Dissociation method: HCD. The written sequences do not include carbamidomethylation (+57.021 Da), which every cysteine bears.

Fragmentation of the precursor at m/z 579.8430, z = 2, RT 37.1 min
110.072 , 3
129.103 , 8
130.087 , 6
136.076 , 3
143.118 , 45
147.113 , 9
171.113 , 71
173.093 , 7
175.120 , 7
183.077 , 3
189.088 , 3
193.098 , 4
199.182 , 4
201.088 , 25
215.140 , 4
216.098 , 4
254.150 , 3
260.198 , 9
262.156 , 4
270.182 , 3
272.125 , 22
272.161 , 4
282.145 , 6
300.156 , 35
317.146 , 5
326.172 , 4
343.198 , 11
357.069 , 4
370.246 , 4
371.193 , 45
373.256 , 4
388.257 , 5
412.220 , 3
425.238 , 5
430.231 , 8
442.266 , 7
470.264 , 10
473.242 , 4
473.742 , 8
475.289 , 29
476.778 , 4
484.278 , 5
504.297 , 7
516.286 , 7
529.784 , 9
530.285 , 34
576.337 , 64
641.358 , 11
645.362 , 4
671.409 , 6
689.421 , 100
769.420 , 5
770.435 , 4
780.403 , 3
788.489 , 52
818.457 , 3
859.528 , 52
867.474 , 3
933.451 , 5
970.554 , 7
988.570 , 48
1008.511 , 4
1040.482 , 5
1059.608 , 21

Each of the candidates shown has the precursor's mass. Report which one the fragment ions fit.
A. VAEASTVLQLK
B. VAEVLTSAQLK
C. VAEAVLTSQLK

C, VAEAVLTSQLK. b and y ion matches: 10 for A, 8 for B and 14 for C.

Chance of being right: 0.99
Identified fragments: y(1) = 147.11 | y(2) = 260.20 | y(3) = 388.26 | y(4) = 475.29 | y(5) = 576.34 | y(6) = 689.42 | y(7) = 788.49 | y(8) = 859.53 | y(9) = 988.57 | y(10) = 1059.61 | b(2) = 171.11 | b(3) = 300.16 | b(4) = 371.19 | b(5) = 470.26 | y(1)-H2O = 129.10 | y(1)-NH3 = 130.09 | y(3)-H2O = 370.25 | y(6)-H2O = 671.41 | y(9)-H2O = 970.55 | b(3)-H2O = 282.15 | a(2) = 143.12 | a(3) = 272.16 | a(4) = 343.20 | a(5) = 442.27 | internal AE-CO = 173.09 | internal AE-H2O = 183.08 | internal TS = 189.09 | internal AE = 201.09 | internal LT = 215.14 | internal SQ = 216.10 | internal AEA = 272.13 | internal TSQ = 317.15 | internal LTSQ = 430.23